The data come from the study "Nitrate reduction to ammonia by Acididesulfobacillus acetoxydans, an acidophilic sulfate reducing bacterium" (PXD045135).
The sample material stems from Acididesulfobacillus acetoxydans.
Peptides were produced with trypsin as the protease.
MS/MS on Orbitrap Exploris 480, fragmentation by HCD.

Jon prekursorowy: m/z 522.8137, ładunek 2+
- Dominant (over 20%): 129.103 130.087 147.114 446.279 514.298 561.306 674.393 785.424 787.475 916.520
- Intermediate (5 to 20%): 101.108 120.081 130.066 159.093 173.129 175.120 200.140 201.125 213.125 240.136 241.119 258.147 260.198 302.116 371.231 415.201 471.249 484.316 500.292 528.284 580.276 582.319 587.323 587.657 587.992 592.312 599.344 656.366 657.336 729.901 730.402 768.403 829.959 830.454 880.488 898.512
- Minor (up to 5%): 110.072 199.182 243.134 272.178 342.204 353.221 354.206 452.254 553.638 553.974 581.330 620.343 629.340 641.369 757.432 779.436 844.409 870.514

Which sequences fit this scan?
KELIDWLK
Confidence in the match: firm, 99%
Not ruled out: none

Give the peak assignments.
y1-H2O+ at 129.103, y7+ at 916.520, y6+ at 787.475, y1+ at 147.114, precursor-NH3++ at 514.298, y3+ at 446.279, y1-NH3+ at 130.087, y5+ at 674.393, b6+ at 785.424, y4+ at 561.306, b2-H2O+ at 240.136, b7+ at 898.512, b5+ at 599.344, immonium W at 159.093, int LIDW at 528.284, y2+ at 260.198, int IDW at 415.201, b2-NH3+ at 241.119, b5-NH3+ at 582.319, b3+ at 371.231, a1+ at 101.108, b4+ at 484.316, b2+ at 258.147, int ELID at 471.249, int DW at 302.116, b6-NH3+ at 768.403, b3-H2O+ at 353.221, a6+ at 757.432, int LID at 342.204, a7+ at 870.514, b3-NH3+ at 354.206, b5-H2O+ at 581.330, int EL at 243.134